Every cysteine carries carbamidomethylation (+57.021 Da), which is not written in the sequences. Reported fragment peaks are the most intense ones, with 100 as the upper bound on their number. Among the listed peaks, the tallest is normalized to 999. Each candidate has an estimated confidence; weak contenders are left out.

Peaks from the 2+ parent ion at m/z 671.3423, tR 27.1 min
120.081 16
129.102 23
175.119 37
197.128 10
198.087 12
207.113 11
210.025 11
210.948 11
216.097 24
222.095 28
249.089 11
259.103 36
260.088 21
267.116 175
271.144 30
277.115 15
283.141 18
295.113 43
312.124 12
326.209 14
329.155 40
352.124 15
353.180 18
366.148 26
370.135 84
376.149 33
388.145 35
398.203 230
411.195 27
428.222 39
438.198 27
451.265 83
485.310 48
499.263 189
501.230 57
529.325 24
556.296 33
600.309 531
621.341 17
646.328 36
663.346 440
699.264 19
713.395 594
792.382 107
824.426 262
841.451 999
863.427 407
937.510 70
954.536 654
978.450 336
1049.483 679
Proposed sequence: DGSQLQLTAVD[Dehydrated]GR
Confidence in the match: 85%
Alternatives: n/a
Modified residues: dehydration on D11
Calculated mass: 1340.6684 Da
Error: +1.2 ppm
Matched intensity: 55%
Source protein: AAA+ ATPase domain-containing protein (CHLRE_12g485800v5, A8IL08)
Residues: 153-165
Organism: Chlamydomonas reinhardtii
Precursor neutral mass: 1340.670 Da
Peak identities:
* 175.119 = y1
* 198.087 = internal SQ-H2O
* 216.097 = internal SQ
* 260.088 = b3
* 329.155 = y3
* 370.135 = b4-H2O
* 388.145 = b4
* 411.195 = y4-NH3
* 428.222 = y4
* 499.263 = y5
* 501.230 = b5
* 600.309 = y6
* 713.395 = y7
* 824.426 = y8-NH3
* 841.451 = y8
* 937.510 = y9-NH3
* 954.536 = y9

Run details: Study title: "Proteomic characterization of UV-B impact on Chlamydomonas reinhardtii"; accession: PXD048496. The sample was sourced from Chlamydomonas reinhardtii. The sample: material: cells, membrane-enriched pellet; treatment: UV-B; time: 16 h; medium: High Salt Medium. Proteins were subjected to digestion with trypsin. The data come from Q Exactive HF.